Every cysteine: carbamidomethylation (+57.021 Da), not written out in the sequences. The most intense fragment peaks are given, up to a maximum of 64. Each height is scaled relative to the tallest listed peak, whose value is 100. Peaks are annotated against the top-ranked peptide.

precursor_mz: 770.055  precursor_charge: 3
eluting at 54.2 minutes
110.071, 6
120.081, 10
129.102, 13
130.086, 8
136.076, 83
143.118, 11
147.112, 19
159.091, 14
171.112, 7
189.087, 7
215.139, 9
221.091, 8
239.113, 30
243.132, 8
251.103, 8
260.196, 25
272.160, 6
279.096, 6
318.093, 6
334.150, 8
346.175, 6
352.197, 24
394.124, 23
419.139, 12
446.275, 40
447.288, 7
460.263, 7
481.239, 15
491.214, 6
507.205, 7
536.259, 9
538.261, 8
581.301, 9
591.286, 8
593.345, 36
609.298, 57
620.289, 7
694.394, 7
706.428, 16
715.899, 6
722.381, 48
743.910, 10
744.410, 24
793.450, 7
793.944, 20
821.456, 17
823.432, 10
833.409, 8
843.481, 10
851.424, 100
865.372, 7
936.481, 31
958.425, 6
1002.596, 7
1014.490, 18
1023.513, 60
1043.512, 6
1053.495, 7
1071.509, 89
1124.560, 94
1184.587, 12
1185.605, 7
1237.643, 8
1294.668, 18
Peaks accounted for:
147.11,y1 +K
260.20,y2 +L
446.28,y3 +W
593.35,y4 +F
706.43,y5 +I
821.46,y6 +D
936.48,y7 +D
1023.51,y8 +S
1124.56,y9 +T
1237.64,y10 +I
1294.67,y11 +G
239.11,b2 +TH
352.20,b3 +I
481.24,b4 +E
538.26,b5 +G
609.30,b6 +A
722.38,b7 +L
851.42,b8 +E
1014.49,b9 +Y
1071.51,b10 +G
536.26,b10^2
1184.59,b11 +I
129.10,y1-18
130.09,y1-17
591.29,b6-18
833.41,b8-18
1053.50,b10-18
581.30,a6
823.43,a8
1043.51,a10
143.12,int. GI-28
171.11,int. GI
189.09,int. TS
215.14,int. IT
221.09,int. YG
243.13,int. IE
272.16,int. GIT
318.09,int. SDD
419.14,int. TSDD
491.21,int. DDIF
110.07,Imm-H
120.08,Imm-F
136.08,Imm-Y
159.09,Imm-W
Sequences that fit:
#1 THIEGALEYGITSDDIFWLK: high
Formula: C107H158N24O33
Matched intensity: 84%
Bond coverage: 18 of 19
Observed mass: 2307.143 Da
Order not fixed by the main ion series: T1-H2

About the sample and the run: Material from Homo sapiens was analysed. Peptide fragmentation: HCD.